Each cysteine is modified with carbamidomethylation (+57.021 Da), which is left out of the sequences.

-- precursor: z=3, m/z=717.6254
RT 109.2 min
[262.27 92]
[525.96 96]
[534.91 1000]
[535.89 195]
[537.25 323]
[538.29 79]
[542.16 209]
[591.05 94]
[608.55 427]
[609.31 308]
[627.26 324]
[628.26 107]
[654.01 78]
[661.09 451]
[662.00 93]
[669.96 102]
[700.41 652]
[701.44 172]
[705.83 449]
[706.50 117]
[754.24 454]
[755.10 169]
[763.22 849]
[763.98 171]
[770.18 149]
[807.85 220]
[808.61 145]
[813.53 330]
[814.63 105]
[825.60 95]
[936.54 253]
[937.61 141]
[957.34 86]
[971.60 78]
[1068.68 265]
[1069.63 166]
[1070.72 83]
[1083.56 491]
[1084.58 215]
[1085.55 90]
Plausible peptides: {"E[Methyl]CYCPPDFPSALYCDSR": "85%", "another sequence or form": "15%"}
Calculated mass: 2149.8543 Da
Bond coverage: 8 of 16
Protein match: Prolargin (PRELP, P51888)
Species: Homo sapiens
Measured neutral mass: 2149.854 Da
Order taken from the database: E1-C4, P5-D7, S10-A11, C14-D15, S16-R17
Fragment matches: 262.27 y2+, 525.96 y9-H2O++, 534.91 y9++, 537.25 y4+, 538.29 y4+ isotope, 542.16 b8++, 591.05 b9++, 608.55 y10++, 627.26 b4+, 628.26 b4+ isotope, 661.09 b11-H2O++, 669.96 b11++, 700.41 y5+, 701.44 y5+ isotope, 763.22 y13++, 807.85 b13++, 813.53 y6+, 814.63 y6+ isotope, 936.54 b7+, 937.61 b7+ isotope, 971.60 y8+, 1068.68 y9+, 1069.63 y9+ isotope, 1083.56 b8+, 1084.58 b8+ isotope

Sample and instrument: Organism of origin: Homo sapiens. Sample details: material: carotid atherosclerotic plaque tissue; clinical group: carotid atherosclerosis; method: SDS-PAGE in-gel tryptic digest, label-free LC-MS/MS; fraction: gel band 9. Protein digestion was performed with trypsin. The fragmentation method was CID. Expect fragment mass errors of up to 0.5 m/z.